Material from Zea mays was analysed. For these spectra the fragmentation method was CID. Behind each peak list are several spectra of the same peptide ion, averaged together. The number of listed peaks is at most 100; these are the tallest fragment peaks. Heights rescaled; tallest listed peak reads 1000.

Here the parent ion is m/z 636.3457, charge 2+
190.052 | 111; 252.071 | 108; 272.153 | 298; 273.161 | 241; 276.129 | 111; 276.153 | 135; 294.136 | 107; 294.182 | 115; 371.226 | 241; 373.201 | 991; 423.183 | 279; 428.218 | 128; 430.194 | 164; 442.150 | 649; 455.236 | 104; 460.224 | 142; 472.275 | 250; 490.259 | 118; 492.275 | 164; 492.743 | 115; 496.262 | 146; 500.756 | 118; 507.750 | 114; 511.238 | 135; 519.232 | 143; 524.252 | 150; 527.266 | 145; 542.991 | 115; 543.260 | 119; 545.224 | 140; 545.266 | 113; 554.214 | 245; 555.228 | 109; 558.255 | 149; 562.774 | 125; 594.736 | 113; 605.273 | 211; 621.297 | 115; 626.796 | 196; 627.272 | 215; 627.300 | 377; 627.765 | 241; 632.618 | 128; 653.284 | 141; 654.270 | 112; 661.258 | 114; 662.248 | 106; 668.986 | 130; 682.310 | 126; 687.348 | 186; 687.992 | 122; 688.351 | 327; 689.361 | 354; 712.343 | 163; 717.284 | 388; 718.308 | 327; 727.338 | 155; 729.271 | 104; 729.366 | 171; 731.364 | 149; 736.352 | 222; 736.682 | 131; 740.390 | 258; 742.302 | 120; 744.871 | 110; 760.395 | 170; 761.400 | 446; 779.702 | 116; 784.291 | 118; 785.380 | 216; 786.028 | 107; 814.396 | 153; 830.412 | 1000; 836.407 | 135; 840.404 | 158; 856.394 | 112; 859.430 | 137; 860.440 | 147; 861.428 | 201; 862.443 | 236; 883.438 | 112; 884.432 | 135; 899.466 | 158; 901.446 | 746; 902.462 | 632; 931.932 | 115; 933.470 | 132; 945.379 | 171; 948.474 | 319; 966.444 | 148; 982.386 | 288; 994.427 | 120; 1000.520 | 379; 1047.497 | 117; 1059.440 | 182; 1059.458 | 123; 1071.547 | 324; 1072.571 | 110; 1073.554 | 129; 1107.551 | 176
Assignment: SLAVATQEVPEK (0.99)
Chemical formula: C55H94N14O20 | Calculated mass: 1270.6769 Da | Intensity explained: 31% | Backbone bonds with an ion: 8 of 11
Interpreted peaks: 276.153 (y2+), 373.201 (y3+), 472.275 (y4+), 729.366 (y6+), 830.412 (y7+), 901.446 (y8+), 1000.520 (y9+), 500.756 (y9++), 1071.547 (y10+), 272.153 (b3+), 371.226 (b4+), 899.466 (b9+), 455.236 (y4-NH3+), 712.343 (y6-NH3+), 883.438 (y8-H2O+), 884.432 (y8-NH3+), 527.266 (y10-H2O++), 1107.551 (b11-H2O+), 902.462 (y8+ isotope)